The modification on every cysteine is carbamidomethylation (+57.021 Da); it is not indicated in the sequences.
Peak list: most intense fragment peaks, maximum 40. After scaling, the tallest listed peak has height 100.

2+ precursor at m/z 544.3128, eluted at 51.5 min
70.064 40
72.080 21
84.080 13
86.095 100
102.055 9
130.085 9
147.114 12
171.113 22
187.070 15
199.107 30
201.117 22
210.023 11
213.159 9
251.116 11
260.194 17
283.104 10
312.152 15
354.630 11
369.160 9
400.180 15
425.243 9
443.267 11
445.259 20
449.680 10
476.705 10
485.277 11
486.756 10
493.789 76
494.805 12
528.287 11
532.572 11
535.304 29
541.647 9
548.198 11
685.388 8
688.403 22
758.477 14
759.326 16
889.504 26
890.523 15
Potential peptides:
1. TPMGTQIVLK, probability 0.99
Modified residues: none | Elemental formula: C48H86N12O14S | Precursor mass error: +0.3 ppm | Bond coverage: 5 of 9 | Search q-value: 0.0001 | From protein: Small ribosomal subunit protein uS3 (rps3P, I3R7Q3) | Position in protein: 38-47 | Measured neutral mass: 1086.611 Da | Residues the ladder does not order: G4-V8
Explained peaks:
ion	m/z
Imm-P	70.06
Imm-V	72.08
Imm-K-NH3	84.08
Imm-L/I	86.10
y1-NH3	130.09
y1	147.11
a2	171.11
b2	199.11
int. IV	213.16
y2	260.19
b4-H2O	369.16
y8^2	445.26
y9-NH3^2	485.28
y9^2	493.79
p-H2O^2	535.30
y7	758.48
y8	889.50

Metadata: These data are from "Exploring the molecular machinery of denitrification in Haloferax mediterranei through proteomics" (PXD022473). Sample source (organism): Haloferax mediterranei ATCC 33500. Sample conditions: strain: R-4 (ATCC 33500); material: membrane fraction (detergent micelles); genotype: wild type; treatment: anaerobic with 50 mM nitrate (denitrifying); time: 6 days anaerobic incubation; medium: 20% salt water with 0.5% yeast extract; extract: Triton X-100 solubilised membrane proteins; method: reversed-phase peptide LC, positive ESI QTOF, Auto MS/MS. The peptides result from digestion with trypsin. Precursors were fragmented using CID.